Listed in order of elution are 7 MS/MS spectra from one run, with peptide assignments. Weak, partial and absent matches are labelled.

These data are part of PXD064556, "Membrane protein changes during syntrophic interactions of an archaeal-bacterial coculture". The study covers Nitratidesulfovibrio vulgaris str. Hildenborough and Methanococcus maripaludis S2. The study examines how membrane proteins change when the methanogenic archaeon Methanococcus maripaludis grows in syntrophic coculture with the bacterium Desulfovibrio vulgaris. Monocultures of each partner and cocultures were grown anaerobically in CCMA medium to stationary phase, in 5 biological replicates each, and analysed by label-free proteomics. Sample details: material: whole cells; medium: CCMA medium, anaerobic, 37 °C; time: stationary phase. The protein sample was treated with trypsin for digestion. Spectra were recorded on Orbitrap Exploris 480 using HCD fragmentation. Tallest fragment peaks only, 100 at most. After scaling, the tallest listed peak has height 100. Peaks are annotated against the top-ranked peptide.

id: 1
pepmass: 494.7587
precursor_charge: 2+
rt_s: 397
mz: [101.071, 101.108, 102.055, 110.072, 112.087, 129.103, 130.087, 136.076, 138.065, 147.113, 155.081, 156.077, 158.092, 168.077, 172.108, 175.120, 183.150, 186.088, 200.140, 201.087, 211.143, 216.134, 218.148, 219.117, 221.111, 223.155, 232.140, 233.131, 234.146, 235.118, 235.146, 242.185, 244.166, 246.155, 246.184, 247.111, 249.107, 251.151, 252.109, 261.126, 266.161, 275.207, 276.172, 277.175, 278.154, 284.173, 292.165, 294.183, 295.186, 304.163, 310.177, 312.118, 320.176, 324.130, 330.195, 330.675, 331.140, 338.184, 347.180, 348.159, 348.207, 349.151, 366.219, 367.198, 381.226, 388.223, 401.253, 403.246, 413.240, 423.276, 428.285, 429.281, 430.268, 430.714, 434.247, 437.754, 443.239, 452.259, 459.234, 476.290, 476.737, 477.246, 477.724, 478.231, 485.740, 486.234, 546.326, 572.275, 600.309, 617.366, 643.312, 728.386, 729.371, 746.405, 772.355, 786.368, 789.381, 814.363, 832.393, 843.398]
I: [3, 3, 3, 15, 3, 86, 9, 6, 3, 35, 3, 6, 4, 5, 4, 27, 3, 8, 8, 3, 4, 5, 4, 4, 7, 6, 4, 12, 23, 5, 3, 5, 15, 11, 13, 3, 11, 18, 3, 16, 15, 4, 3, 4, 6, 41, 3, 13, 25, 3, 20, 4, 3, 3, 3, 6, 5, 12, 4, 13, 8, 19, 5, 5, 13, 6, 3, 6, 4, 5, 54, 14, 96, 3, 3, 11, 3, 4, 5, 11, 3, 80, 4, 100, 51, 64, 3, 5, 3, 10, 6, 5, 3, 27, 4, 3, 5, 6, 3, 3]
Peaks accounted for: nothing assigned
Leading candidate: not identified

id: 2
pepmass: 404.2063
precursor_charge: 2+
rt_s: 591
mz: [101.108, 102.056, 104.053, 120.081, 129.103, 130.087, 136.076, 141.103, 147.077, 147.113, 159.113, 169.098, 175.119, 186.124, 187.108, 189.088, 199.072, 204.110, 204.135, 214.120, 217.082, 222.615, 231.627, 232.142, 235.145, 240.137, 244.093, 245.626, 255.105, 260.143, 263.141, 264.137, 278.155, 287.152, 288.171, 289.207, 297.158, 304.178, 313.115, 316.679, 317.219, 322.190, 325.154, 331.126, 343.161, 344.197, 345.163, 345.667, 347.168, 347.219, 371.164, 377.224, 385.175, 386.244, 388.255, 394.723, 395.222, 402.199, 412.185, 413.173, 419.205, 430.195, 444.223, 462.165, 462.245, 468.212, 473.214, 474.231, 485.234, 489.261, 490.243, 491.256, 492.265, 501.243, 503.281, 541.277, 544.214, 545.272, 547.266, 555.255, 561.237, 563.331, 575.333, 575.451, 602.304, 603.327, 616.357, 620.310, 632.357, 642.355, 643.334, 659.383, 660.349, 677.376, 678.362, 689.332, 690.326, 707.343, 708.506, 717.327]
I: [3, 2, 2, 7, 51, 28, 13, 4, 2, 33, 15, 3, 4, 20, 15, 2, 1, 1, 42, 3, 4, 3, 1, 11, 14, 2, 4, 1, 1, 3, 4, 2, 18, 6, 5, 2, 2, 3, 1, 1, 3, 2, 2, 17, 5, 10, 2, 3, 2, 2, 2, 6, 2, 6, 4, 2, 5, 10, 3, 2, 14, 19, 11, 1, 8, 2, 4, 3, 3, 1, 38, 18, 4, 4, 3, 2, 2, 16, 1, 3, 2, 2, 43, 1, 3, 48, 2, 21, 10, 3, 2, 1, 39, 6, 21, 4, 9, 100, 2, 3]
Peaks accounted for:
136.076	immonium Y
175.119	y1
222.615	y4(2+)
232.142	y2
235.145	a2
263.141	b2
264.137	y5-18(2+)
345.667	y6-18(2+)
347.168	y3
444.223	y4
545.272	y5
690.326	y6-18
Leading candidate: VYTPDGR, 65% / something else, 35%

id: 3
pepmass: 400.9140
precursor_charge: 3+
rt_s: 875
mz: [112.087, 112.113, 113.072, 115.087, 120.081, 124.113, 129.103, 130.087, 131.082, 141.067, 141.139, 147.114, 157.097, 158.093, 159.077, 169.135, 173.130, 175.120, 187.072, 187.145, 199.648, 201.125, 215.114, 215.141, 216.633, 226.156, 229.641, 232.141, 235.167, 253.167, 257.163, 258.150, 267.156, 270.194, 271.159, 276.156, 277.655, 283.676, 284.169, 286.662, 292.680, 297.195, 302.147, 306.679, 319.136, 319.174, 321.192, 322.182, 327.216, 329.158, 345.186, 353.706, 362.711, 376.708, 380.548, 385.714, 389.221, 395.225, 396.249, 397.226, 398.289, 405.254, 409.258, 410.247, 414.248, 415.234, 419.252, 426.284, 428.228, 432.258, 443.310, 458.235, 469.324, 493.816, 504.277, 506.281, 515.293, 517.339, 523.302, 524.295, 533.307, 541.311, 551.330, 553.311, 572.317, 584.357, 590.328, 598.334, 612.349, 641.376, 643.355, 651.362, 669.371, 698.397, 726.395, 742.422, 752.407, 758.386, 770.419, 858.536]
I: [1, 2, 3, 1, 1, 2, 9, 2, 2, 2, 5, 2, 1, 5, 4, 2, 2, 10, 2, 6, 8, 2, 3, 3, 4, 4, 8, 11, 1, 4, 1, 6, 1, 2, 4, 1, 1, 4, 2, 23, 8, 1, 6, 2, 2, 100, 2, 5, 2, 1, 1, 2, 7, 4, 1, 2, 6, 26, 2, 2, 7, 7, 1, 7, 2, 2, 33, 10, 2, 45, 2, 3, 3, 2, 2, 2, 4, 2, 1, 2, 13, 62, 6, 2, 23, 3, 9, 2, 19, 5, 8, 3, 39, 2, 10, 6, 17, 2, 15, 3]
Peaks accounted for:
129.103	y1-18
130.087	y1-17
147.114	y1
276.156	y2
493.816	y8(2+)
517.339	y4
551.330	y9(2+)
858.536	y7
Leading candidate: VDKDLIKIEK, 70% / something else, 30%
Another precursor seems to contribute: LRGVDAGTLSGR [z=3] - y1 175.120, y2 232.141, b2 270.194, y3 319.174, b3 327.216, b4 426.284, y4 432.258, y5 533.307, b5 541.311, y6 590.328, b6 612.349, b7 669.371, b8 770.419

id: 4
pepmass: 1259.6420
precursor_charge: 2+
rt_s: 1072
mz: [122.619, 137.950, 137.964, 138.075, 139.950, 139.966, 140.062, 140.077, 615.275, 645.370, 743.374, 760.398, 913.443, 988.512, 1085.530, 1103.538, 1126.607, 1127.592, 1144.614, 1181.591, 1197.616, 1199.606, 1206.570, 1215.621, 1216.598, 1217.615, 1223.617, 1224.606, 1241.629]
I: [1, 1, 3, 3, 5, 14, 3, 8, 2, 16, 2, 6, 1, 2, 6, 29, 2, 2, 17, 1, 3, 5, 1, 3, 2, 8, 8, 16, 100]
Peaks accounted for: nothing assigned
Leading candidate: no confident match

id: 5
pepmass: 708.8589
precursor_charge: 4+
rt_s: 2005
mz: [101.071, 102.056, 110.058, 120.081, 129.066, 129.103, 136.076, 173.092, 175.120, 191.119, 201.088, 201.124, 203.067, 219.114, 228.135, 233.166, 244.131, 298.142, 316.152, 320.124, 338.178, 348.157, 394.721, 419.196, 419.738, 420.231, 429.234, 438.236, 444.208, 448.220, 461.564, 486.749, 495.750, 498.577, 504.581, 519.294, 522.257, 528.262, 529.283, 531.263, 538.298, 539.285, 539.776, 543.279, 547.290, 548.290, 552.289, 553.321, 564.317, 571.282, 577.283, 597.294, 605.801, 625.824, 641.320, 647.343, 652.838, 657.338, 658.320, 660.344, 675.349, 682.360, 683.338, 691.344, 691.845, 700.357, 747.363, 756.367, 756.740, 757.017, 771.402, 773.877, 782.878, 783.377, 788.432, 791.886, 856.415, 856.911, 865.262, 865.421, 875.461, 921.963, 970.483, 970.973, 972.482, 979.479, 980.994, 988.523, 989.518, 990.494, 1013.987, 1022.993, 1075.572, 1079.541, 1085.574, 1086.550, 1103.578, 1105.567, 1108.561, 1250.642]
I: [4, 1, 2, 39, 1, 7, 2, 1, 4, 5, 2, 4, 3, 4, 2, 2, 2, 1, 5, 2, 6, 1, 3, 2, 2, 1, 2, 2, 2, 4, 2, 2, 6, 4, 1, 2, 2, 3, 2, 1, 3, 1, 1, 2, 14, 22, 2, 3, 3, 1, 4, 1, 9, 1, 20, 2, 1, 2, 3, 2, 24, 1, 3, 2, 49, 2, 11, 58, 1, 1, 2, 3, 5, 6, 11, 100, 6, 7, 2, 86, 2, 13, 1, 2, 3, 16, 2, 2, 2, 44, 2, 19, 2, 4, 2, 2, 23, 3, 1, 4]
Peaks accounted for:
101.071	immonium Q
102.056	immonium E
120.081	immonium F
173.092	internal TA
175.120	y1
191.119	internal FA-28
201.088	internal AE
201.124	internal IS
203.067	internal SD
219.114	internal FA
228.135	internal VQ
244.131	b2
298.142	internal ISD-18
316.152	internal ISD
320.124	internal DGF
338.178	b6(2+)
348.157	internal FAE
394.721	b7(2+)
419.196	internal DGFV
419.738	y6(2+)
429.234	b8-18(2+)
438.236	b8(2+)
444.208	internal QISD
448.220	b4
461.564	y11(3+)
486.749	b9-18(2+)
495.750	b9(2+)
504.581	y12(3+)
519.294	a5
528.262	y13(3+)
529.283	b5-18
539.285	y8-18(2+)
539.776	y8-17(2+)
547.290	b5
548.290	y8(2+)
552.289	b10(2+)
553.321	y4
577.283	y14(3+)
597.294	y9-17(2+)
605.801	y9(2+)
625.824	b11(2+)
641.320	y10(2+)
652.838	b12-17(2+)
657.338	b6-18
658.320	b6-17
675.349	b6
682.360	y5
683.338	y11-17(2+)
691.845	y11(2+)
747.363	y12-18(2+)
756.367	y12(2+)
771.402	b7-17
782.878	y13-18(2+)
783.377	y13-17(2+)
788.432	b7
791.886	y13(2+)
856.415	y14-18(2+)
856.911	y14-17(2+)
865.421	y14(2+)
875.461	b8
921.963	y15(2+)
970.973	y16-17(2+)
972.482	b9-18
979.479	y16(2+)
990.494	b9
1013.987	y17-18(2+)
1022.993	y17(2+)
1079.541	y18(2+)
1085.574	b10-18
1086.550	b10-17
1103.578	b10
1250.642	b11
Leading candidate: KDGFVQISDIFAETADQEREHAK[Acetyl]R, 99%

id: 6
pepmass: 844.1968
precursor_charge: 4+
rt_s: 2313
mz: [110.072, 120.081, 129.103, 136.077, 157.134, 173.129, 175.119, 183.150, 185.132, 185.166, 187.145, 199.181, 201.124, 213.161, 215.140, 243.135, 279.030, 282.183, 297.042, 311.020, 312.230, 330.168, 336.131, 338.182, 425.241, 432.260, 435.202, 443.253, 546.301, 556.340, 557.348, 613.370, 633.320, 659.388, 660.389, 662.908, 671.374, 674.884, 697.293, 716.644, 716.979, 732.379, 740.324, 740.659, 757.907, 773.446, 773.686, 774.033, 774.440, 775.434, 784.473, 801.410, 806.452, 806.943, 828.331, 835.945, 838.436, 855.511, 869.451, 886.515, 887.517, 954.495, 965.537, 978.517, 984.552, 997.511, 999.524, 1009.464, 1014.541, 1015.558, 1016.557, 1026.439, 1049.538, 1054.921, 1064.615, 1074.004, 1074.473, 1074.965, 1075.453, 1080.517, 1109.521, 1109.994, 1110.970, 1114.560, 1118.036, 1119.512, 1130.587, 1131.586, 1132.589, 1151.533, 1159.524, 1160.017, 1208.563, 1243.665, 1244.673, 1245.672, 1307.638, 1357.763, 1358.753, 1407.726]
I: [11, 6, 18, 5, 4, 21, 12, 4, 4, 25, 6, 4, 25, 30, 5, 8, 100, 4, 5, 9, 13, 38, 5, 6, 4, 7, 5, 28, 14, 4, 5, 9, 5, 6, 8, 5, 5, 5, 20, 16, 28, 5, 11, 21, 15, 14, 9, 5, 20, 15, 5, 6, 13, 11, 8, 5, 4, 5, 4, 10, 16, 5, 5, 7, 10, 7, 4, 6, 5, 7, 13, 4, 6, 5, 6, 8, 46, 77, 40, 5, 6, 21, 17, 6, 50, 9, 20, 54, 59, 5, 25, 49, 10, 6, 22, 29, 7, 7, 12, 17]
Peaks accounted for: nothing assigned
Leading candidate: no peptide assigned
Some peaks fit a peptide that may have been co-isolated: SLELIDELNINGTVR [z=2] - y1 175.119, b2 201.124, b3 330.168, y4 432.260, b4 443.253, y5 546.301, y6 659.388, y8 886.515, y9 1015.558, y10 1130.587, y11 1243.665

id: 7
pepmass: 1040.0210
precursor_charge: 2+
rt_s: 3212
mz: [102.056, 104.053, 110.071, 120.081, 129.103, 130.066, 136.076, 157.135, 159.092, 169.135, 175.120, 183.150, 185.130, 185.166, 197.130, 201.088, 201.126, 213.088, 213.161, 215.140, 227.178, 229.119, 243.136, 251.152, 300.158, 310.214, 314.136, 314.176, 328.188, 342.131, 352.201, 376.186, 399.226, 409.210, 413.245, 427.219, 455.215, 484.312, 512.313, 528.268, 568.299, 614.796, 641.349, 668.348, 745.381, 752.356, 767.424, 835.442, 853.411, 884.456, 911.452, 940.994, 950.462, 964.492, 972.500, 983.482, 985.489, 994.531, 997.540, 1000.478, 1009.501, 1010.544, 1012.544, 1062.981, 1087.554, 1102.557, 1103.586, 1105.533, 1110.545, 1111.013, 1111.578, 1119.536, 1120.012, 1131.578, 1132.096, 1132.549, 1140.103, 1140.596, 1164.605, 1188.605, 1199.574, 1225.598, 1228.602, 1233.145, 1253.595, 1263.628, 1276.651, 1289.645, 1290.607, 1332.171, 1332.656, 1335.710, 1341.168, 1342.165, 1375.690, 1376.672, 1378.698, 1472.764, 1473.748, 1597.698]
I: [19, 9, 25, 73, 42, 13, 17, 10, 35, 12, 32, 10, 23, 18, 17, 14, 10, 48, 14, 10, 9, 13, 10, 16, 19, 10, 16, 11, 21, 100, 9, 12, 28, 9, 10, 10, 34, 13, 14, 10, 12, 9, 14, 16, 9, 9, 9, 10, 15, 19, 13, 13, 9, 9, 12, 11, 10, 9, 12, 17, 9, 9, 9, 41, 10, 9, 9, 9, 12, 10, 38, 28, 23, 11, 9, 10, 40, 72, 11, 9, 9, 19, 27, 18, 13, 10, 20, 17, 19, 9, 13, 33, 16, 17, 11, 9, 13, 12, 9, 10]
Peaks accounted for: nothing assigned
Leading candidate: no reliable match
Some peaks fit a peptide that may have been co-isolated: LHTVDGETFIDFVESWGPMLLGHTHPEVTAAVHAAVDR [z=4] - y1 175.120, b2 251.152, b3 352.201, y6 668.348, b7 752.356, b9 1000.478, y10 1010.544, y13 1335.710, y14 1472.764